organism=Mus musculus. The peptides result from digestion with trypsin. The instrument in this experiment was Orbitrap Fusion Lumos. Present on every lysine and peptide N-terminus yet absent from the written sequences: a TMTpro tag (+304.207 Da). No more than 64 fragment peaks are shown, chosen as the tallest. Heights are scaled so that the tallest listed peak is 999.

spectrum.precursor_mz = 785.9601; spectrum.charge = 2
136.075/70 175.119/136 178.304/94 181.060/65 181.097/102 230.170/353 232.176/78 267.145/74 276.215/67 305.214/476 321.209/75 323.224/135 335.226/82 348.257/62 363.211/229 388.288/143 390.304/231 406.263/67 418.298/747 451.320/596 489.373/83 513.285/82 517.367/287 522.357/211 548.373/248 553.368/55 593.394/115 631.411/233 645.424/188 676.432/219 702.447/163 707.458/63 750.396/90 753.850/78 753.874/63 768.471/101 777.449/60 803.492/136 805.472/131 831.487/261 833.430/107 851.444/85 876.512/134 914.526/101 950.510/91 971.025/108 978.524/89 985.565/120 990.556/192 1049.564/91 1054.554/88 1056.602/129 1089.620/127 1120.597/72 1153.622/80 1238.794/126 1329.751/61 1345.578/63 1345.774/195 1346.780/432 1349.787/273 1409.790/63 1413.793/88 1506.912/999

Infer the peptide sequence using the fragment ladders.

The precursor ion at m/z 785.9601 carries charge 2+, so its neutral mass is 1569.906 Da.

y fragments, read from the C-terminus, starting with one water and one proton (19.018):
y1 451.320: +432.302 = K(+304.21)
y2 522.357: +71.037 = A
y3 593.394: +71.037 = A
y 1054.554: +461.160 = an open gap
y 1153.622: +99.068 = V
Last y -> MH+ (whole peptide): 417.29 = L/I with the terminal +304.21

b ions: N-terminus first, starting mass one proton (1.007):
b1 418.298: +417.291 = L/I with the terminal +304.21
b2 517.367: +99.069 = V
b3 631.411: +114.044 = N
b4 702.447: +71.036 = A
b5 831.487: +129.040 = E
b6 978.524: +147.037 = M(+15.99)
b7 1049.564: +71.040 = A
b8 1120.597: +71.033 = A
Delta (MH+ - H2O - last b): 432.31 = K(+304.21)

The sequence assigned to this spectrum is LVNAEM[+15.9949]AAK, and its computed mass is 1569.905 Da. Telling L from I takes more than these masses.

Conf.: almost certain, 99%
Assigned peaks: tag ion = 305.214, a1 = 390.304, b1 = 418.298, y1 = 451.320, a2 = 489.373, b2 = 517.367, y2 = 522.357, y3 = 593.394, b3 = 631.411, y4-CH4SO = 676.432, b4 = 702.447, parent-NH3^2 = 777.449, a5 = 803.492, y5-CH4SO = 805.472, b5 = 831.487, y6-CH4SO = 876.512, b6-CH4SO = 914.526, b6 = 978.524, b7-CH4SO = 985.565, y7-CH4SO = 990.556, b7 = 1049.564, y7 = 1054.554, b8-CH4SO = 1056.602, y8-CH4SO = 1089.620, b8 = 1120.597, y8 = 1153.622